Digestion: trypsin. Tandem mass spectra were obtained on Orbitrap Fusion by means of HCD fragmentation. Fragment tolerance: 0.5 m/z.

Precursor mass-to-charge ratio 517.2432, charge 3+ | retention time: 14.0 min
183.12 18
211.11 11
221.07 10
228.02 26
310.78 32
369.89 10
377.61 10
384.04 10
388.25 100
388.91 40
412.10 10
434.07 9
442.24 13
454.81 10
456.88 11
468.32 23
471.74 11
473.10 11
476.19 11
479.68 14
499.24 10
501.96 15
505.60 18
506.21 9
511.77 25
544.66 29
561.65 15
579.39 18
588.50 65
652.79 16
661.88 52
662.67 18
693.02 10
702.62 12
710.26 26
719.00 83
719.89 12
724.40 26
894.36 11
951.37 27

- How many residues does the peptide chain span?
  13 amino acid residues.

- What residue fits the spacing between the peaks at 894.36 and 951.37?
  Taking the difference yields 57.01, in agreement with glycine (G), residue mass 57.02.

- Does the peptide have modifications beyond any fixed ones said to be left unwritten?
  Nope.

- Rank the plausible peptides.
  LNFSHGSHEEHQK
P(correct): 0.99
Alternative assignments: none

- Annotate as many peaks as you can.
  719.00: y12²⁺ | 588.50: y10²⁺ | 661.88: y11²⁺ | 544.66: y9²⁺ | 951.37: y8 | 228.02: b2 | 505.60: b9²⁺ | 479.68: y12³⁺ | 702.62: b12²⁺ | 476.19: y8²⁺ | 211.11: b2-NH3 | 894.36: y7 | 412.10: y3

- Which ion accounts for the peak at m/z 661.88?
  m/z 661.88, ion y11²⁺, the last 11 residues (FSHGSHEEHQK), charge 2+.